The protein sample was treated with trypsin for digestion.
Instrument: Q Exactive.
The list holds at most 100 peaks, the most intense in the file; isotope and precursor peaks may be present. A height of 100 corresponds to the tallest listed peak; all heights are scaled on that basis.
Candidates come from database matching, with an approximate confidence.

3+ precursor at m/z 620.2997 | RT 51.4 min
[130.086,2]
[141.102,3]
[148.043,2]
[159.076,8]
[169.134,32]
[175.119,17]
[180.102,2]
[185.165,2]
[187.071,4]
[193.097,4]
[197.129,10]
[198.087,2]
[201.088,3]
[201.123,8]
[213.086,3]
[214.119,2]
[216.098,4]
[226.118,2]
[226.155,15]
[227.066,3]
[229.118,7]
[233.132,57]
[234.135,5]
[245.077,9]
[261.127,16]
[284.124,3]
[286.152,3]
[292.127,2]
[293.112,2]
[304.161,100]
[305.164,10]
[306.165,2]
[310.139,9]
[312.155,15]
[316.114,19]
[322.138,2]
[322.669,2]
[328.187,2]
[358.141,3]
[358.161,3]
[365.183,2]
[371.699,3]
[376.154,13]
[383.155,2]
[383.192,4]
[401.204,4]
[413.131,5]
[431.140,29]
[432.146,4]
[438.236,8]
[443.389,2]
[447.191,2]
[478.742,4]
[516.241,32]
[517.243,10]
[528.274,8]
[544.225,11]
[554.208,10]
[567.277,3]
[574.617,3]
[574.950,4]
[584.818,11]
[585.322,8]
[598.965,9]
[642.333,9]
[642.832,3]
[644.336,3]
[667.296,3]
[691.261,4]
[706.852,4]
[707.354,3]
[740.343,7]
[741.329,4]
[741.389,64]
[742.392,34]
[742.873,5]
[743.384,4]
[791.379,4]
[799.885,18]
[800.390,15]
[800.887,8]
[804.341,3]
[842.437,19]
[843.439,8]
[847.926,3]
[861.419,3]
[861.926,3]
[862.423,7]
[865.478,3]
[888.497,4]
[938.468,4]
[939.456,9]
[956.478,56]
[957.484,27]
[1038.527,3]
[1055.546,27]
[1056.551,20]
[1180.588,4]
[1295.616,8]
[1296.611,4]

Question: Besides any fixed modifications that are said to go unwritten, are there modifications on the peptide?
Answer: Yes, the peptide bears oxidation on M1.

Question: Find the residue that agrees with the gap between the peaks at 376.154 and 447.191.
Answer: The two peaks differ by 71.037; this matches alanine (A), residue mass 71.037.

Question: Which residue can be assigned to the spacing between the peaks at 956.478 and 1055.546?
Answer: They sit 99.068 apart, and that matches valine (V) (residue mass 99.068).

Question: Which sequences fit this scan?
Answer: M(ox)LDAEDIVNTPKPDER (99%)

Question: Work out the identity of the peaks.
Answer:
y2 304.161
y6 741.389
a2 233.132
y8 956.478
y6 M+1 742.392
y4 516.241
internal DAED 431.140
y8 M+1 957.484
y9 1055.546
y9 M+1 1056.551
y7 842.437
internal DAE 316.114
y14 2+ 799.885
y1 175.119
b2 261.127
b3-CH4SO 312.155
y14 2+ M+1 800.390
internal PK 226.155
b3 376.154
y10 2+ 584.818
b2-CH4SO 197.129
y4 M+1 517.243
y2 M+1 305.164
internal ED 245.077
y11 2+ 642.333
y8-NH3 939.456
parent-CH4SO 3+ 598.965
y10 2+ M+1 585.322
internal DA-CO 159.076
internal PKPD 438.236
y9 2+ 528.274
internal LD-CO 201.123
y14 2+ M+2 800.887
y7 M+1 843.439
b7-CH4SO 740.343
internal LD 229.118
a2 M+1 234.135
y8-H2O 938.468
y12 2+ 706.852
internal DAED M+1 432.146
y8 2+ 478.742
y14-NH3 2+ 791.379
b4-CH4SO 383.192
internal DA 187.071
internal NT 216.098
b6 691.261
internal EDI 358.161
y11 2+ M+1 642.832
y12 2+ M+1 707.354
y9-NH3 1038.527
internal AE 201.088
b7 804.341
y5 644.336
b3-H2O 358.141
y2-H2O 286.152
internal ED-H2O 227.066
internal PD 213.086
internal PKPDE 567.277
b4 447.191
internal VN 214.119
internal DIV 328.187
y5 2+ 322.669
y2 M+2 306.165
internal NT-H2O 198.087

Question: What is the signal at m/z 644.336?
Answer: The ion y5 accounts for m/z 644.336: the last 5 residues (KPDER), charge 1+.